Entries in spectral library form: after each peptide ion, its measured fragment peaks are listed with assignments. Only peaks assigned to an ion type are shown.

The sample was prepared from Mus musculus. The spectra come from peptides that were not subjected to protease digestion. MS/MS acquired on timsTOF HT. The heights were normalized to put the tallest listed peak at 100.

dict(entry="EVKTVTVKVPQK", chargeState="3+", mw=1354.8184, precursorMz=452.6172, ms2=[(355.193,29,"y3-NH3"),(357.218,15,"b3"),(372.224,100,"y3"),(440.250,19,"b4-H2O"),(446.611,30,"parent-H2O(3+)"),(449.789,16,"y8(2+)"),(458.254,14,"b4"),(471.293,26,"y4"),(483.802,18,"b9-H2O(2+)"),(484.285,31,"b9-NH3(2+)"),(532.830,13,"b10-NH3(2+)"),(539.321,40,"b5-H2O"),(599.388,22,"y5"),(605.372,15,"b11(2+)"),(640.368,13,"b6-H2O"),(658.370,25,"b6"),(739.433,17,"b7-H2O"),(799.498,47,"y7"),(898.569,16,"y8")])
Conf.: firm